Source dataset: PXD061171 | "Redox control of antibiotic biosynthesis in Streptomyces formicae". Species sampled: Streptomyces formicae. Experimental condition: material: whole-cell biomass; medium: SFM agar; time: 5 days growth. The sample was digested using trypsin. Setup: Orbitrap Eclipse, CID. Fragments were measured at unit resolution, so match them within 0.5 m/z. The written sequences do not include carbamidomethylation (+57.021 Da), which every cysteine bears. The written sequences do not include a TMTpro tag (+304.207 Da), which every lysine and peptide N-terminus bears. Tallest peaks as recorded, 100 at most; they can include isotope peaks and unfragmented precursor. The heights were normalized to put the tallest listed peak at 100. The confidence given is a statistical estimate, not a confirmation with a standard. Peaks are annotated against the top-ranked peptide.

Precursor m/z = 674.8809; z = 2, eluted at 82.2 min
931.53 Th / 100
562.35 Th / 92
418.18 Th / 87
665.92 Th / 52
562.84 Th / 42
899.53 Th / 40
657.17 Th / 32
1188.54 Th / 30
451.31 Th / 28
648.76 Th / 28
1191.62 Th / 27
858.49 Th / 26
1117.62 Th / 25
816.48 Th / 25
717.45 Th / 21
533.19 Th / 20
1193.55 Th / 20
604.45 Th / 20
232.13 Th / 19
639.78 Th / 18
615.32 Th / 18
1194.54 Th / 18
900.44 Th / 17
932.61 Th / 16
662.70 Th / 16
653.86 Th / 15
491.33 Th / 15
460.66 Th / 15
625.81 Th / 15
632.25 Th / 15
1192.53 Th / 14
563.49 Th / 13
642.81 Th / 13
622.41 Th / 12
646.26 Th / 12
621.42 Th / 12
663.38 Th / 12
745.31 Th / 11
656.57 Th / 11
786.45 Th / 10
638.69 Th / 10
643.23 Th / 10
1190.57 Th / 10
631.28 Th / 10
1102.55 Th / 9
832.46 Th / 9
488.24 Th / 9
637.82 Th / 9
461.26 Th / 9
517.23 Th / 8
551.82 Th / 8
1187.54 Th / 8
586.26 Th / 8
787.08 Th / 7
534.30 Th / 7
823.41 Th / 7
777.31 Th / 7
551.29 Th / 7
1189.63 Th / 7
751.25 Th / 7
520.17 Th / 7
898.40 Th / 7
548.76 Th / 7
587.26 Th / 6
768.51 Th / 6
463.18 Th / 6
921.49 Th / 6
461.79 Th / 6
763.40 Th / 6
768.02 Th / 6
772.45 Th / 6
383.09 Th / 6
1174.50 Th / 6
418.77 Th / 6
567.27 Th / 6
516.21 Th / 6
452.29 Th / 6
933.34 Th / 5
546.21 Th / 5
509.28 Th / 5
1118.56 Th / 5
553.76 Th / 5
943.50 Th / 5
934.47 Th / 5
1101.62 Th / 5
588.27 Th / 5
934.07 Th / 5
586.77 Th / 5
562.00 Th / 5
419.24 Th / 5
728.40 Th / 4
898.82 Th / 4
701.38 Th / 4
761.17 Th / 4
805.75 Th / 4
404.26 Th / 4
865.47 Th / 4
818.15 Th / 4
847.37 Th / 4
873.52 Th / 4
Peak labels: y2 +GR at 232.13; y4 +GE at 418.18; y5 +D at 533.19; y6 +V at 632.25; y7 +L at 745.31; y8 +L at 858.49; b1 +W at 491.33; b2 +L at 604.45; b3 +L at 717.45; b4 +V at 816.48; b5 +D at 931.53; b7 +GE at 1117.62; y5-NH3 at 516.21; y7-NH3 at 728.40; b2-H2O at 586.26; precursor-H2O(2+) at 665.92; y5 13C at 534.30; b5 13C at 932.61; b7 13C at 1118.56
Best match: WLLVDGEGR
Assignment confidence: 0.99
Alternative assignments: -
Backbone bonds with an ion: 6 of 8
Species: Streptomyces formicae